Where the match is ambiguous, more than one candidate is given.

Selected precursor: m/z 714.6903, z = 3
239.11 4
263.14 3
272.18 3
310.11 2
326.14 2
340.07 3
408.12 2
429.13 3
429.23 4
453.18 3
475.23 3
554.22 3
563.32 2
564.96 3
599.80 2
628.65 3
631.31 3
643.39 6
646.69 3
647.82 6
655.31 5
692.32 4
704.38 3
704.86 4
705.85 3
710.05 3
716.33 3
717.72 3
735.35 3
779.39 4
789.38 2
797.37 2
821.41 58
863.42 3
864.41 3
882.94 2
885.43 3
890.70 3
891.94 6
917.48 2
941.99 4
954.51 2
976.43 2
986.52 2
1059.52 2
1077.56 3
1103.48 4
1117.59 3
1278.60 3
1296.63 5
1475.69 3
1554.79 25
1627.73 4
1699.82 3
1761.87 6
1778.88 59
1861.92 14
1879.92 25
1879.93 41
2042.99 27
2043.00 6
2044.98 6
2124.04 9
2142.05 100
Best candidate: VYTHSFLC(+57.02)YGRDQVLQR
ID confidence: 0.99
Formula: C95H144N28O27S
Theoretical neutral mass: 2141.0476 Da
Mass error: +0.7 ppm
Explained intensity: 63%
Bonds covered: 9 of 16
Source protein: Ectonucleoside triphosphate diphosphohydrolase 2 (Entpd2, O55026)
Position in protein: 235-251
Neutral mass: 2141.049 Da
Identified fragments: 2142.05 parent; 1778.88 y14; 821.41 y13^2+; 2042.99 y16; 1879.92 y15; 1554.79 y12; 1861.92 y15-H2O; 1761.87 y14-NH3; 647.82 y10^2+; 643.39 y5; 239.11 internal TH; 1627.73 b13; 735.35 b6; 263.14 b2; 1117.59 y9-NH3; 954.51 y8-NH3

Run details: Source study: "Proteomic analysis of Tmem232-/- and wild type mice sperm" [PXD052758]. The sample was obtained from Mus musculus. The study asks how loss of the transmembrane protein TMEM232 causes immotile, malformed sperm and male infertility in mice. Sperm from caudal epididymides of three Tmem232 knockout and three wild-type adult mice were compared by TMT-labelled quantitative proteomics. Sample details: material: sperm from caudal epididymis; time: 8 weeks old; multiplexed genotypes: Tmem232 knockout and wild type. Protein cleavage by trypsin. Instrument of acquisition: timsTOF Pro. Charge deconvolution was applied to those fragments whose charge was readable.